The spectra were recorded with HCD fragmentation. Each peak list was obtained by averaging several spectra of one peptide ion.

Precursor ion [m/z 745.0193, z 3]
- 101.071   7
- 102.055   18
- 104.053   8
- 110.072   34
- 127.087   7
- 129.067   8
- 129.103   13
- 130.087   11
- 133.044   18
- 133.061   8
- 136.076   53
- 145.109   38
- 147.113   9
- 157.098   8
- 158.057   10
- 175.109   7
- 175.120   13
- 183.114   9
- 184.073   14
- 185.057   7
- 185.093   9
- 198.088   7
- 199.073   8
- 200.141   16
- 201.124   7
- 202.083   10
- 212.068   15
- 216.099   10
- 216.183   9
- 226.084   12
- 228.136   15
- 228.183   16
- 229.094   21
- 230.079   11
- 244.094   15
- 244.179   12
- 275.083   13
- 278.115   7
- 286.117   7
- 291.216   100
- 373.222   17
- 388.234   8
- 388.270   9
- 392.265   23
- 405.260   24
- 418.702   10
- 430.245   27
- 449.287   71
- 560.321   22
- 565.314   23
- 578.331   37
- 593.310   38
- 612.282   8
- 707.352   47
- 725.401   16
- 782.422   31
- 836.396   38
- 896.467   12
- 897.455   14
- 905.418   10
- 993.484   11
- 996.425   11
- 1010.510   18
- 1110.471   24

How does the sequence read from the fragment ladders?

Converting the precursor at m/z 745.0193 (3+) to neutral mass gives 2232.036 Da.

y series (read from the C-terminus; start 19.018, water plus a proton):
y1 291.216: +272.198 = K(+144.10)
y2 392.265: +101.049 = T
y3 449.287: +57.022 = G
y4 578.331: +129.044 = E
y5 725.401: +147.070 = F
y6 782.422: +57.021 = G
y7 896.467: +114.045 = N
y8 1010.510: +114.043 = N
Delta mass, final y ion to intact peptide (MH+): 1222.53 = a gap (residues unknown)

Series: b; read from: N-terminus; start: a proton (1.007):
b1 244.179: +243.172 = V with the terminal +144.10
b2 373.222: +129.043 = E
b3 430.245: +57.023 = G
b4 593.310: +163.065 = Y
b5 707.352: +114.042 = N
b6 836.396: +129.044 = E
b? 996.425: +160.029 = maybe C + G; order not shown
b? 1110.471: +114.046 = N

From b 1110.471, y 1010.510 and the neutral mass: 113.07 = L/I

What the steps support is [iTRAQ4plex]-VEGYNE<gap 160.029>NLNNGFEGTK[iTRAQ4plex]; they leave the rest open. I and L are not distinguished.

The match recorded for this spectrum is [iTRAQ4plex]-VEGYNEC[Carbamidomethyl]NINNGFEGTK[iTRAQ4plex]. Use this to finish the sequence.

The gap of 160.029 is C[Carbamidomethyl], calculated 160.031.
Whole peptide: calculated 2232.036 Da, measured 2232.036.

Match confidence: 0.99
Peak assignments:
* 291.216 = y1
* 449.287 = y3
* 136.076 = Y immonium
* 707.352 = b5
* 145.109 = intact tag
* 593.310 = b4
* 836.396 = b6
* 578.331 = y4
* 782.422 = y6
* 430.245 = b3
* 1110.471 = b8
* 392.265 = y2
* 565.314 = a4
* 560.321 = y4-H2O
* 229.094 = internal NN
* 133.044 = C(cam) immonium
* 102.055 = E immonium
* 1010.510 = y8
* 373.222 = b2
* 200.141 = internal NI-CO
* 725.401 = y5
* 228.136 = internal NI
* 244.094 = internal NE
* 897.455 = y7 isotope
* 275.083 = internal C[Carbamidomethyl]N
* 896.467 = y7
* 226.084 = internal NE-H2O
* 244.179 = b1
* 996.425 = b7
* 993.484 = y8-NH3
* 216.099 = internal NE-CO
* 216.183 = a1
* 286.117 = internal NNG
* 278.115 = internal YN